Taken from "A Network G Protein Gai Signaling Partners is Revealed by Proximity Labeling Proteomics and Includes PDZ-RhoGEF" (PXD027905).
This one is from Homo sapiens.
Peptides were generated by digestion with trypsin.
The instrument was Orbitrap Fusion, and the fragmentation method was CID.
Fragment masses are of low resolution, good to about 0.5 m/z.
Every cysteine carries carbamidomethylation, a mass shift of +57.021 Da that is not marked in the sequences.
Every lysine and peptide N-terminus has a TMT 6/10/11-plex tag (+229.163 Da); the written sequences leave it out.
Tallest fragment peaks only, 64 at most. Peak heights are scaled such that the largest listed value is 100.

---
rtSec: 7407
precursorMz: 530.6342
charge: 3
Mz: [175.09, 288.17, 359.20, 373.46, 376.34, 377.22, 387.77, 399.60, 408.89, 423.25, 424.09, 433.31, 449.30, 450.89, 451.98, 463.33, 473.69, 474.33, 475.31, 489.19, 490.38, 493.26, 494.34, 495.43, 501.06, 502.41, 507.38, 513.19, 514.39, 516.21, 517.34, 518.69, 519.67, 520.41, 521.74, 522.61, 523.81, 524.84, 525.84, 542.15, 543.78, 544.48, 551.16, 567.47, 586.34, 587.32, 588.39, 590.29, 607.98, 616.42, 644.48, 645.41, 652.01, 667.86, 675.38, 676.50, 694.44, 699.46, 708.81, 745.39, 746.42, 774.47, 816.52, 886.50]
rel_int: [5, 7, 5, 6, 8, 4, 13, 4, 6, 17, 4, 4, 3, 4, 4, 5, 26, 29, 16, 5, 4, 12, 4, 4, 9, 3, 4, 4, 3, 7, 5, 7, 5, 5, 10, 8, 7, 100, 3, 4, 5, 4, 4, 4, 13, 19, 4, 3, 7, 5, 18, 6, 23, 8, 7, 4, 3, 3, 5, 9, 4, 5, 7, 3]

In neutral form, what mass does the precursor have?
1588.881 Da, from (m/z − 1.00728) × 3.

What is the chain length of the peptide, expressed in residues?
13 residues long.

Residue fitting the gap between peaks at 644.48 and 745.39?
The interval measures 100.91 and matches threonine (T), residue mass 101.05.

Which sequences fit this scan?
SNLMVATGDLAIR, 98%

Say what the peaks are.
y1: 175.09
y2: 288.17
y3: 359.20
y5: 587.32
y6: 644.48
y7: 745.39
y8: 816.52
y8^2: 408.89
b4: 675.38
b5: 774.47
b5^2: 387.77
b6^2: 423.25
b7^2: 473.69
b11^2: 652.01
b8-H2O^2: 493.26
prec-H2O^3: 524.84
y5 13C: 588.39
y6 13C: 645.41
b4 13C: 676.50